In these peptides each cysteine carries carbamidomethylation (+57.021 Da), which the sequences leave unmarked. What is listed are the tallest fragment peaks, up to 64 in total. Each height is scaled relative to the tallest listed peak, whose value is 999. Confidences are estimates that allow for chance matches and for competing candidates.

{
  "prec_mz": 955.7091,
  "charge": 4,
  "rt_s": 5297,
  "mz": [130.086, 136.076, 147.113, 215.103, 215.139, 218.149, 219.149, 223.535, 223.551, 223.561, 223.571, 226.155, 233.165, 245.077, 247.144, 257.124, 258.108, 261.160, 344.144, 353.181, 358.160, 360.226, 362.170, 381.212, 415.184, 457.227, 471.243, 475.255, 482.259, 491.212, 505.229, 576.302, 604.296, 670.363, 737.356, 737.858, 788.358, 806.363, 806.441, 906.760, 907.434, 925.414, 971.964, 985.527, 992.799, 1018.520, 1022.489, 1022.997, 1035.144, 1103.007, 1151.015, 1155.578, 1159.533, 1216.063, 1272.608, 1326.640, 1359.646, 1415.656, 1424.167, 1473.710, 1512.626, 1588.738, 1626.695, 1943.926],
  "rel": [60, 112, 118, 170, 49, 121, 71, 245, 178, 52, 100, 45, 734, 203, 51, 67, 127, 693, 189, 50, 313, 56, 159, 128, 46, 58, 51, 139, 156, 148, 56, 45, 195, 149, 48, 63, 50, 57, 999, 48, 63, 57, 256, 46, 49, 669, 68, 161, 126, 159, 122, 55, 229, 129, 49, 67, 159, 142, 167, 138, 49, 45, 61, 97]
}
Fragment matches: y(1)-NH3 (130.09), imm. Y (136.08), y(1) (147.11), int(VD) (215.10), int(LT) (215.14), y(2) (218.15), int(FV-CO) (219.15), int(PK) (226.16), a(2) (233.17), int(DE) (245.08), int(FV) (247.14), int(GAQ) (257.12), int(QE) (258.11), b(2) (261.16), int(VDE) (344.14), int(DEL) (358.16), b(3) (360.23), int(FVD) (362.17), y(3) (381.21), int(DELG) (415.18), int(VDEL) (457.23), b(4) (475.26), y(4) (482.26), int(FVDE) (491.21), a(5) (576.30), b(5) (604.30), y(14)++ (737.36), y(14)++ isotope (737.86), y(7) (806.44), y(25)+++ (906.76), y(18)++ (971.96), y(9) (1018.52), y(19)++ (1022.49), y(19)++ isotope (1023.00), y(29)+++ (1035.14), y(21)-NH3++ (1151.02), y(10) (1155.58), y(21)++ (1159.53), y(22)++ (1216.06), y(23)++ (1272.61), y(13) (1326.64), y(25)++ (1359.65), y(26)-NH3++ (1415.66), y(26)++ (1424.17), y(14) (1473.71), y(15) (1588.74)
Ranking:
1) IFVDELGAQESSLLNCTPKEDFGGGHPDPNLTYAK (0.99)
PTMs: only the fixed ones; Precursor mass error: -0.6 ppm; Explained intensity: 84%; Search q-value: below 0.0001; Protein: phosphoglucomutase (alpha-D-glucose-1,6-bisphosphate-dependent) (KK1_016050, A0A151T3C9); Residues: 203-237; Species: Cajanus cajan; Measured neutral mass: 3818.807 Da

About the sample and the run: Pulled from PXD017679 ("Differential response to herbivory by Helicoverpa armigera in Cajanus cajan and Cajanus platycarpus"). The specimen is from Cajanus cajan. The sample: material: leaf. Digestion protease: trypsin. These spectra were measured on Q Exactive HF.